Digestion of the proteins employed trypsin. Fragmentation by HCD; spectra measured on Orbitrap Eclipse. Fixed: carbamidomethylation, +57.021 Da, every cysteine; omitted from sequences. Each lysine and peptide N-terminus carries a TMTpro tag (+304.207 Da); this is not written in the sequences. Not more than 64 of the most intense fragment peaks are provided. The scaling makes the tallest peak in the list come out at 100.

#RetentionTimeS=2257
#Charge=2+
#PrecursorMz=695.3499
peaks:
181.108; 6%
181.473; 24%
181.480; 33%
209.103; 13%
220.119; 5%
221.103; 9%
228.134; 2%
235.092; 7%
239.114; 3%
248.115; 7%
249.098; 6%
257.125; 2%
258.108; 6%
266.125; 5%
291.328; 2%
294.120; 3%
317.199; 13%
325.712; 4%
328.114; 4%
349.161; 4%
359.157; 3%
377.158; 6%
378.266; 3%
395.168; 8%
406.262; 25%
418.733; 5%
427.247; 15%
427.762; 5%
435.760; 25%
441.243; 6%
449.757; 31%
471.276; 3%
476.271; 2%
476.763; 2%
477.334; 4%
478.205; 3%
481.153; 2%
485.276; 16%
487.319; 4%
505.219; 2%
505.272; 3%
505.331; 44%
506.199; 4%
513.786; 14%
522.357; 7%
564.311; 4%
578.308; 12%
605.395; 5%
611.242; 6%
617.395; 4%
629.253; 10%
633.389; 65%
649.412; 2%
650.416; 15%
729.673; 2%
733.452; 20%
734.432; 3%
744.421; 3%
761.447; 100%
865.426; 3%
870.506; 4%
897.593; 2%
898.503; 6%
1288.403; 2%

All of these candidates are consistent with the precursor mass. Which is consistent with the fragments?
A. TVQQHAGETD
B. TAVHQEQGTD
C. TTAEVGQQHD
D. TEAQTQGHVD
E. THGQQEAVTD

A. Matching b and y ions: 11 for A, 3 for B, 1 for C, 1 for D and 3 for E.

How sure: 99%
Labelled peaks: 181.108 [int HA-28], 209.103 [int HA], 228.134 [int VQ], 235.092 [y2], 257.125 [int QQ], 258.108 [int AGE], 266.125 [int QH], 359.157 [int AGET], 378.266 [a1], 395.168 [int HAGE], 406.262 [b1], 441.243 [b5-17^2+], 449.757 [b5^2+], 476.271 [b6-18^2+], 476.763 [b6-17^2+], 477.334 [a2], 485.276 [b6^2+], 487.319 [b2-18], 505.272 [b7-17^2+], 505.331 [b2], 513.786 [b7^2+], 578.308 [b8^2+], 605.395 [a3], 611.242 [y6-18], 629.253 [y6], 633.389 [b3], 733.452 [a4], 744.421 [b4-17], 761.447 [b4], 870.506 [a5], 898.503 [b5]